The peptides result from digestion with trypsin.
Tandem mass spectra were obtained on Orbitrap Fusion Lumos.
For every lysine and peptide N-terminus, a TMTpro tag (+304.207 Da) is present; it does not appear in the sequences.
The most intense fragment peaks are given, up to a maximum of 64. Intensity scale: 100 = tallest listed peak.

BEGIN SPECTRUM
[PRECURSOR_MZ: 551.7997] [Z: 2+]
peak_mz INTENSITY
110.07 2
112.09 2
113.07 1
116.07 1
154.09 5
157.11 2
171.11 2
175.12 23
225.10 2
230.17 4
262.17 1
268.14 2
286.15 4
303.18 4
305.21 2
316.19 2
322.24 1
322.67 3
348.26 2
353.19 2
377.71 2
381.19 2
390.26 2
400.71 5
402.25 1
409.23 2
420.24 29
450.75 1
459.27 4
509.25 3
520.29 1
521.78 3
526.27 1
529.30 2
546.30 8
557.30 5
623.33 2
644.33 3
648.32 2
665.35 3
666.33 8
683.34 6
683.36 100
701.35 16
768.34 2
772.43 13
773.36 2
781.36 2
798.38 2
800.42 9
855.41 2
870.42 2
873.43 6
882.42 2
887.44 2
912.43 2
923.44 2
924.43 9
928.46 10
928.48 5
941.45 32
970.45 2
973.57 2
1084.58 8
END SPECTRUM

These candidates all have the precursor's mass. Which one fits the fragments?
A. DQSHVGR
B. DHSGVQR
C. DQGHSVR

The answer is B.

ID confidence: near certain
Fragment annotation: imm(H) 110.07; imm(R-17) 112.09; y1-18 157.11; y1 175.12; int. HS 225.10; y2-17 286.15; y2 303.18; tag ion 305.21; int. HSGV 381.19; b5(2+) 400.71; y3 402.25; b1 420.24; y4 459.27; a2 529.30; y5 546.30; b2 557.30; b3 644.33; y6-18 665.35; y6-17 666.33; b4-18 683.34; y6 683.36; b4 701.35; a5 772.43; b5 800.42; b6 928.48